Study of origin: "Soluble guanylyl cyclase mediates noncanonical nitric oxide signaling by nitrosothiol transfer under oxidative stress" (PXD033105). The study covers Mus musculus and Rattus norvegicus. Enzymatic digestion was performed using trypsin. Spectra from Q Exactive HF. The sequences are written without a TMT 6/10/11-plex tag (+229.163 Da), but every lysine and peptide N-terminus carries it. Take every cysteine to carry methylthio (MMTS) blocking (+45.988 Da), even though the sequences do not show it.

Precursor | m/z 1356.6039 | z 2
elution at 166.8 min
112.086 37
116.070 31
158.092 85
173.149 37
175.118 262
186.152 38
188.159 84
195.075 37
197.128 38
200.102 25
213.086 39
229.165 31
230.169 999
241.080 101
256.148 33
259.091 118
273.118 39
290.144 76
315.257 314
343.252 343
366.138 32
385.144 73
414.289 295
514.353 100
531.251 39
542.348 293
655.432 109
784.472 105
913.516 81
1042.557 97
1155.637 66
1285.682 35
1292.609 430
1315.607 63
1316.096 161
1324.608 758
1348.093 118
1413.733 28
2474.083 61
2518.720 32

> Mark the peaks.
230.169 = cleaved tag | 1324.608 = prec-64(2+) | 343.252 = b1 | 315.257 = a1 | 414.289 = b2 | 542.348 = b3 | 175.118 = y1 | 259.091 = internal EE | 1348.093 = prec-17(2+) | 655.432 = b4 | 784.472 = b5 | 241.080 = internal EE-18 | 514.353 = a3 | 1042.557 = b7 | 158.092 = y1-17 | 913.516 = b6 | 290.144 = y2 | 1155.637 = b8 | 2474.083 = b20-64 | 531.251 = y5-64 | 273.118 = y2-17 | 112.086 = R-17 immonium | 1413.733 = b10 | 200.102 = internal AQ

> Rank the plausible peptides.
IAQLEEELEEEQGNM[Oxidation]EAM[Oxidation]SDR
How sure: 99%
Competing matches: none found

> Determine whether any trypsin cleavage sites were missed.
Missed cleavages: none.